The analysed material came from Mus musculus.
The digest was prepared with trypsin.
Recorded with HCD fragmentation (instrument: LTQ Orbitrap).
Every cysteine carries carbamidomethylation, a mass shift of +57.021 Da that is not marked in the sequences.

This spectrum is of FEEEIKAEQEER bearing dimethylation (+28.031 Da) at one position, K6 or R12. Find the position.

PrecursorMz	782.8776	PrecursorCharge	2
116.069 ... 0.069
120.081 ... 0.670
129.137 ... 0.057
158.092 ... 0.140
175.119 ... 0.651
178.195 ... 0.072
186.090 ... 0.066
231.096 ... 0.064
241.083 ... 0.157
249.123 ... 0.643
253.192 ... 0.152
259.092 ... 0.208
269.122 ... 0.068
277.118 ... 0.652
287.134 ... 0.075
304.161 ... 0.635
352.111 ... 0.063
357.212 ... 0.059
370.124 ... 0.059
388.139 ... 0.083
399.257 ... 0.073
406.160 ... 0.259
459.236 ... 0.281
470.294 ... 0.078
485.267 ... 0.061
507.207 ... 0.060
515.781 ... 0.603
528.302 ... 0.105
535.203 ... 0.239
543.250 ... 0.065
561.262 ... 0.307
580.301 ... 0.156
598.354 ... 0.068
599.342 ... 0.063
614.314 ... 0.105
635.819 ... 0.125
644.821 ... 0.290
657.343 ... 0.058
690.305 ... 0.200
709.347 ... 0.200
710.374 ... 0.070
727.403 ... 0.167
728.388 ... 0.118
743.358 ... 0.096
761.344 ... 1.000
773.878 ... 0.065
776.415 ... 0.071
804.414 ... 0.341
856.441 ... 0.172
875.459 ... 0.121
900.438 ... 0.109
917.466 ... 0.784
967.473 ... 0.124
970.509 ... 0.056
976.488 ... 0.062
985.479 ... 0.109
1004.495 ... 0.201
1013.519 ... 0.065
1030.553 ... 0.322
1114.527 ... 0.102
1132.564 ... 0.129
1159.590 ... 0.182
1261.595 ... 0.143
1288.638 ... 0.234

With the modification on K6 there is a fit to y1 at 175.119, y2 at 304.161 and y6 at 761.344; with it on R12 there is not. The position is K6, as in FEEEIK[+28.0313]AEQEER.

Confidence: 90%
Matched peaks: F immonium 120.081; y1-NH3 158.092; y1 175.119; internal EE-CO 231.096; internal EE-H2O 241.083; a2 249.123; internal EE 259.092; b2 277.118; y2-NH3 287.134; y2 304.161; internal K[+28.0313]AE 357.212; internal EIK[+28.0313] 399.257; b3 406.160; y7^2 459.236; internal EIK[+28.0313]A 470.294; a4 507.207; y8^2 515.781; internal EEIK[+28.0313] 528.302; b4 535.203; y4-H2O 543.250; y4 561.262; y9^2 580.301; y10-H2O^2 635.819; y10^2 644.821; y5 690.305; y11^2 709.347; y6 761.344; p-H2O^2 773.878; a6 776.415; b6 804.414; b7 875.459; y7-NH3 900.438; y7 917.466; b8 1004.495; y8-NH3 1013.519; y8 1030.553; y9 1159.590; b10 1261.595; y10 1288.638